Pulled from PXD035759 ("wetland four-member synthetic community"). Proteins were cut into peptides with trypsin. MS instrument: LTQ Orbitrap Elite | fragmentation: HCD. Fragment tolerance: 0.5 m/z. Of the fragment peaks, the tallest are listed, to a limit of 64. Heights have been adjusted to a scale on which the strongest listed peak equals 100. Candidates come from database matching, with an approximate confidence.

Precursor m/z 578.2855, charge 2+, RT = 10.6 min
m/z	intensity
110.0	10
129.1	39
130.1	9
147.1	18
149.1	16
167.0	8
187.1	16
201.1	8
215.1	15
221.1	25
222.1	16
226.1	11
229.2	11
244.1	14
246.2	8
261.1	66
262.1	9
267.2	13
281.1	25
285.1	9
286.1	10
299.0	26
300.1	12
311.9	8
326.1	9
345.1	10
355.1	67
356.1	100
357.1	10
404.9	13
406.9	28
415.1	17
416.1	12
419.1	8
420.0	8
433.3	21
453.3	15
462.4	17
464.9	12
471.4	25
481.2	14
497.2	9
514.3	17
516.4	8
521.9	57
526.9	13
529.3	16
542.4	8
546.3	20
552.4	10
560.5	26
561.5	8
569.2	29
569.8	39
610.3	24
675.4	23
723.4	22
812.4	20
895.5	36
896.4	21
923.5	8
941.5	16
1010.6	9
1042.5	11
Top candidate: LTEHEIGDNK, near certain, 99%
Chemical formula: C48H78N14O19
Calculated monoisotopic mass: 1154.5568 Da
Mass error: -0.3 ppm
Matched intensity: 47%
Cleavages seen: 8 of 9
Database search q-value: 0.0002
Source protein: ATP synthase gamma chain (atpG, B8I578)
Position in protein: 102-111
Organism: Ruminiclostridium cellulolyticum
Neutral mass: 1154.556 Da
Explained peaks: 261.1 y(2) | 521.9 y(9)^2 | 129.1 y(1)-18 | 895.5 b(8) | 569.2 p-18^2 | 406.9 y(7)^2 | 471.4 y(8)^2 | 610.3 b(5) | 675.4 y(6) | 723.4 b(6) | 896.4 b(8) 13C | 433.3 y(4) | 546.3 y(5) | 812.4 y(7) | 147.1 y(1) | 187.1 a(2) | 941.5 y(8) | 529.3 y(5)-17 | 453.3 a(4) | 215.1 b(2) | 244.1 y(2)-17 | 481.2 b(4) | 1042.5 y(9) | 110.0 immonium H | 326.1 b(3)-18